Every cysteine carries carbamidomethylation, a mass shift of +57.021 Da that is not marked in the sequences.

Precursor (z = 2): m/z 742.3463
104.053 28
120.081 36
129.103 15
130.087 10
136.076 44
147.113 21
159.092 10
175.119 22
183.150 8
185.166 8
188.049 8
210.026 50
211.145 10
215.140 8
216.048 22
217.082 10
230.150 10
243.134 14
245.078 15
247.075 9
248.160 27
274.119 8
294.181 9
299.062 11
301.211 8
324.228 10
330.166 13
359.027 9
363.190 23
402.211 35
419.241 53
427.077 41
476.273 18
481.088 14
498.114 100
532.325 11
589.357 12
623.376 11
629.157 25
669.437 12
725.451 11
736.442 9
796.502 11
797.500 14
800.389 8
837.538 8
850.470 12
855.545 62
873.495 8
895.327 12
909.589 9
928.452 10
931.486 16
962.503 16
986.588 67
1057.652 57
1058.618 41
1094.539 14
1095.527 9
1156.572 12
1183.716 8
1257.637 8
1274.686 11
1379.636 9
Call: (pyro)-QFMDENFLLDTK
Estimated confidence: 90%
Alternatives: -
Share of listed intensity explained: 19% | Bonds covered: 7 of 11 | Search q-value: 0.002 | Measured neutral mass: 1482.678 Da | Residues whose order the peaks leave open: Q1-M3, D4-E5, N6-F7
Interpreted peaks: y1 (147.11), y2 (248.16), y3 (363.19), y4 (476.27), y5 (589.36), y7 (850.47), y9 (1094.54), b7 (895.33), y1-H2O (129.10), y1-NH3 (130.09), y2-H2O (230.15), immonium M (104.05), immonium F (120.08)

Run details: The sample comes from Segatella baroniae B14. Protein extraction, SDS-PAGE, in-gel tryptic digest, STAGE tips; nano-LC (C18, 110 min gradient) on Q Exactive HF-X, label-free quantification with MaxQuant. Recorded for this sample: strain: B14; material: cells; medium: M2-B. Proteins were subjected to digestion with trypsin. The technique used to fragment the peptides was HCD.